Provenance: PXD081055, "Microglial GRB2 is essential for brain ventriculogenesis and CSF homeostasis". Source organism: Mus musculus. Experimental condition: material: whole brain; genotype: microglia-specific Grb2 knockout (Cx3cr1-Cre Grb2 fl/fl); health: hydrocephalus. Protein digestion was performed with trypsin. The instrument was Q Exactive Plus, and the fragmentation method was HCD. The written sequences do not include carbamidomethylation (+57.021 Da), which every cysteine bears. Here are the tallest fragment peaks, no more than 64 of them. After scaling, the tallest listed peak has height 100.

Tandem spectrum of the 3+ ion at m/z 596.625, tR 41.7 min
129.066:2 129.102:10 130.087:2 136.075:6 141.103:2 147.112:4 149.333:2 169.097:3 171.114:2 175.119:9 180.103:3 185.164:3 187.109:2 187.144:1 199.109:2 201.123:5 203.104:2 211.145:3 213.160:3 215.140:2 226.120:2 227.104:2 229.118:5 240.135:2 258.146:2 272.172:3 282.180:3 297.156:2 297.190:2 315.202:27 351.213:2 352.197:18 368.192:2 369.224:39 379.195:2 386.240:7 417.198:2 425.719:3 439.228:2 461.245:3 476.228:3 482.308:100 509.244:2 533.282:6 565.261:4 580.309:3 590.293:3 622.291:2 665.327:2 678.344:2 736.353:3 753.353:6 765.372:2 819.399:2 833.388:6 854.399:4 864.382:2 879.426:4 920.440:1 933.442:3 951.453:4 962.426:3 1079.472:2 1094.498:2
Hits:
  APAQAPEATPTYETGQR (near certain)
Formula: C76H118N22O28; Bonds covered: 12 of 16; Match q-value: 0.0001; Neutral mass: 1786.853 Da; Order not shown by the fragments: A1-P2, P6-E7, T14-Q16
Peak annotations: 175.119 = y1, 461.245 = y4, 590.293 = y5, 753.353 = y6, 854.399 = y7, 951.453 = y8, 476.228 = y8^2, 169.097 = b2, 240.135 = b3, 368.192 = b4, 439.228 = b5, 665.327 = b7, 736.353 = b8, 933.442 = y8-H2O, 819.399 = b9-H2O, 141.103 = a2, 136.075 = imm. Y